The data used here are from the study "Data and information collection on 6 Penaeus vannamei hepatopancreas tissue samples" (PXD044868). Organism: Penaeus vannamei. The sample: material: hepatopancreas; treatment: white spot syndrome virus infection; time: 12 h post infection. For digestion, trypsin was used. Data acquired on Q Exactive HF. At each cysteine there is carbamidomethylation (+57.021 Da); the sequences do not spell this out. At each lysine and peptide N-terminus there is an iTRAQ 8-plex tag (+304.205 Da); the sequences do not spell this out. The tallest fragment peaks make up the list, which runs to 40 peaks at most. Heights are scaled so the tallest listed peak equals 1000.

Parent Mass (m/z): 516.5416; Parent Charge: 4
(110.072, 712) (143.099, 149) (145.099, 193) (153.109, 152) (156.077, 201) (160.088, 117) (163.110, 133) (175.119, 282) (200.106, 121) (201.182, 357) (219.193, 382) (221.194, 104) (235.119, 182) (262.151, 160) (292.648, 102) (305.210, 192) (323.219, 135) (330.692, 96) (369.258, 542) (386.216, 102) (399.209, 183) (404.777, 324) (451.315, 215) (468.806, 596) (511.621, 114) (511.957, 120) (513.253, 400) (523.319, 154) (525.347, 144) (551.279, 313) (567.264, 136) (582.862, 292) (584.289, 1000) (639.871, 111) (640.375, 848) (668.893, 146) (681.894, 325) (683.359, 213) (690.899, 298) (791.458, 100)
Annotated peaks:
- y1 +R, 175.119
- y2 +S, 262.151
- y3 +H, 399.209
- y3^2, 200.106
- y4 +N, 513.253
- y5 +A, 584.289
- y5^2, 292.648
- y6 +V, 683.359
- b1^2 +K, 369.258
- b2^2 +A, 404.777
- b3^2 +Q, 468.806
- b4^2 +L, 525.347
- b5^2 +D, 582.862
- b6^2 +D, 640.375
- b7^2 +T, 690.899
- y5-17, 567.264
- b7-18^2, 681.894
- immonium H, 110.072
- cleaved tag, 305.210
Potential peptides:
- KAQLDDTVANHSR - 0.99
Error: -0.4 ppm; Share of listed intensity explained: 66%; Backbone bonds with an ion: 12 of 12; From protein: Putative ribosome-binding protein 1-like isoform X11 (C7M84_012482, A0A423UA04); Species: Penaeus vannamei